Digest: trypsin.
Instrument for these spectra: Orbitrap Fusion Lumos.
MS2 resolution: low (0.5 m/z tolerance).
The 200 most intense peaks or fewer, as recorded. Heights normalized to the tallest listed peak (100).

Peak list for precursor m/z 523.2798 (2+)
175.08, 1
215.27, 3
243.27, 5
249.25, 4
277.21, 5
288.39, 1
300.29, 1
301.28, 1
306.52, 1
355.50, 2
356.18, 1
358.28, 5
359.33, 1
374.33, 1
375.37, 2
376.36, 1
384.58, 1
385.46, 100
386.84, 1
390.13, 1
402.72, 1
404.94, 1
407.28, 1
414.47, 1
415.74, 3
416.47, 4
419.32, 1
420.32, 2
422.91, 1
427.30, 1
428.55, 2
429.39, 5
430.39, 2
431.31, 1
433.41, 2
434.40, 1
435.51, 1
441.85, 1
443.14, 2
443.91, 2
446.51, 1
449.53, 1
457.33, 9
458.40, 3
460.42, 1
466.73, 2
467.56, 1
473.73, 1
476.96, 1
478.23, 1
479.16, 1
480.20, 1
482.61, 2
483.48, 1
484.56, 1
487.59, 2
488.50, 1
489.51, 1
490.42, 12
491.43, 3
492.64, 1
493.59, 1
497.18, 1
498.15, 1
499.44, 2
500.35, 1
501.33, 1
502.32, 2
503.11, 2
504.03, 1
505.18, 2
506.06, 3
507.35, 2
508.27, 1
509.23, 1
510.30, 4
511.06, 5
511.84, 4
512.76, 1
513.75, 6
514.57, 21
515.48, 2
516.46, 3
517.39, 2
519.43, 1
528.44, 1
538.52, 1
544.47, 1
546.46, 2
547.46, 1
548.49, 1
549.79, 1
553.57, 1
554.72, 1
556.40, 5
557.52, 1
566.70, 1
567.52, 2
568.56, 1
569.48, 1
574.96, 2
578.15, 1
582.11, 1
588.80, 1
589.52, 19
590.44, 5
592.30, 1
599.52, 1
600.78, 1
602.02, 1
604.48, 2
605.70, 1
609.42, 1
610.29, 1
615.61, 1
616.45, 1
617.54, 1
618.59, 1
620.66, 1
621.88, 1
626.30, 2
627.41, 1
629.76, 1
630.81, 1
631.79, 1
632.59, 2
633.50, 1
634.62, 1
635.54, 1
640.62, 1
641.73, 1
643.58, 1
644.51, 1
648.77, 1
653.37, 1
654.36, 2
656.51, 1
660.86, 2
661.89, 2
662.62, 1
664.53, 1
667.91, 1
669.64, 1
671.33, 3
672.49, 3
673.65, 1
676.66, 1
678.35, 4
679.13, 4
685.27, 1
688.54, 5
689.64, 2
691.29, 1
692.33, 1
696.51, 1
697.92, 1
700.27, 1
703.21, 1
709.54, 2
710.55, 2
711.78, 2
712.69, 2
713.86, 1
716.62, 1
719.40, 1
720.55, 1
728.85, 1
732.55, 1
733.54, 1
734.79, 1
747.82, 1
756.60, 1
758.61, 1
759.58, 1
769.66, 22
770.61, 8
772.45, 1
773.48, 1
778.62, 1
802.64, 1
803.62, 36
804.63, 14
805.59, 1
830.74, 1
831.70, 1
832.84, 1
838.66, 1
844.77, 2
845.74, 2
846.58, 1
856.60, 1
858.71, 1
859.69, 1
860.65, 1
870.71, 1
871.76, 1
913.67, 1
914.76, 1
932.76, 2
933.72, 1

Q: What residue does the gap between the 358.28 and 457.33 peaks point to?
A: Delta = 99.05; match: valine (V) (residue mass 99.07).

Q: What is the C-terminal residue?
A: The residue is arginine (R).

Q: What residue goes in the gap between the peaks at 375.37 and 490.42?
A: Measured gap 115.05 versus residue mass 115.03: a match to aspartate (D).

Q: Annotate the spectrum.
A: a2 (215.27) | b2 (243.27) | b3 (358.28) | b3 iso1 (359.33) | y3 (375.37) | y3 iso1 (376.36) | a4 (429.39) | b4 (457.33) | b4 iso1 (458.40) | y4 (490.42) | y4 iso1 (491.43) | precursor-H2O²⁺ (514.57) | b5 (556.40) | b5 iso1 (557.52) | y5 (589.52) | y5 iso1 (590.44) | y6 (688.54) | y6 iso1 (689.64) | y7 (803.62) | y7 iso1 (804.63)

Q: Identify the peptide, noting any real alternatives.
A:
1. LEDVVDSIR (99%)

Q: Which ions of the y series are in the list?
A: y3, y4, y5, y6 and y7.

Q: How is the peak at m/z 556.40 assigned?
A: m/z 556.40 = b5; the first 5 residues (LEDVV), charge 1+.